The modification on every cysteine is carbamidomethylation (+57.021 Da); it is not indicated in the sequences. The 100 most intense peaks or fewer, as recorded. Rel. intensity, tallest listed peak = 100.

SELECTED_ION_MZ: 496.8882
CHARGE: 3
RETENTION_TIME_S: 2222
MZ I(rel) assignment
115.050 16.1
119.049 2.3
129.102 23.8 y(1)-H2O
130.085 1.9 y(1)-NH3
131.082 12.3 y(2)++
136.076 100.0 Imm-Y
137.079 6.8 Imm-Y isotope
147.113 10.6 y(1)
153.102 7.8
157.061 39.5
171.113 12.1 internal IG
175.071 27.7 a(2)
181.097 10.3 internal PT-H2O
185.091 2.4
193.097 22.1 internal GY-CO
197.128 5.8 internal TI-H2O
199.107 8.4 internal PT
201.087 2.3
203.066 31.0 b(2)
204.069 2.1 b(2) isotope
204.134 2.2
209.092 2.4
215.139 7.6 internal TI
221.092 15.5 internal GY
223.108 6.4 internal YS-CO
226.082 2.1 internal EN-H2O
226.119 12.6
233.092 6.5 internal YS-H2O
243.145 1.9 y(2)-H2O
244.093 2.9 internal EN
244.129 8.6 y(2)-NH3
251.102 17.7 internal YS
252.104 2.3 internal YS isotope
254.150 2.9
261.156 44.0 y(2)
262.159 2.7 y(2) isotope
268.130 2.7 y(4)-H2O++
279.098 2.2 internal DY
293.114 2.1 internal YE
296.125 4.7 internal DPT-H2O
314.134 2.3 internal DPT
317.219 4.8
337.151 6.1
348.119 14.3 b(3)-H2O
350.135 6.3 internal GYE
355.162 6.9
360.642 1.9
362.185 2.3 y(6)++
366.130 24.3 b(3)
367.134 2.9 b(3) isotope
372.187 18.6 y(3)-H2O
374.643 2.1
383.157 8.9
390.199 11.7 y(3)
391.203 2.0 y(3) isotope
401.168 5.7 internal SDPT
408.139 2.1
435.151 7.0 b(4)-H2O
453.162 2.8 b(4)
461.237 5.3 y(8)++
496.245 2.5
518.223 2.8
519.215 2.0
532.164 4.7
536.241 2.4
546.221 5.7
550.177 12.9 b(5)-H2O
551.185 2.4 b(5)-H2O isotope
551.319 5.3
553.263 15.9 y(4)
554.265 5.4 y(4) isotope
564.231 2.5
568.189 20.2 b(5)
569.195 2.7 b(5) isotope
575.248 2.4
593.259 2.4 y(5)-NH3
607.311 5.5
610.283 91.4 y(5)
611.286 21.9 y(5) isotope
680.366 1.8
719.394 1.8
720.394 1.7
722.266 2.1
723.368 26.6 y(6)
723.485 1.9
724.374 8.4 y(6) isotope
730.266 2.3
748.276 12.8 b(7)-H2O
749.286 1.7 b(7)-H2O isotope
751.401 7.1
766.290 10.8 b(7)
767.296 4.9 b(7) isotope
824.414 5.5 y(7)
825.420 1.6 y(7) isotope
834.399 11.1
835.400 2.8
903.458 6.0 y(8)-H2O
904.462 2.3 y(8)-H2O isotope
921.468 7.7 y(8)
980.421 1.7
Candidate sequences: {"SDYSDPTIGYENK": "99%"}
Mass error: +0.8 ppm
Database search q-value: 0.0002
Source protein: Galectin-3-binding protein (CANT1, A0A8C0RWJ2)
Taxon: Canis lupus
Measured neutral mass: 1487.643 Da
Residues whose order the peaks leave open: S1-D2

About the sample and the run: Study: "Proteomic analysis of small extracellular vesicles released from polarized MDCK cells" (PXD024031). Source species: Canis lupus familiaris. Proteolysis: trypsin. Acquisition was done on Q Exactive.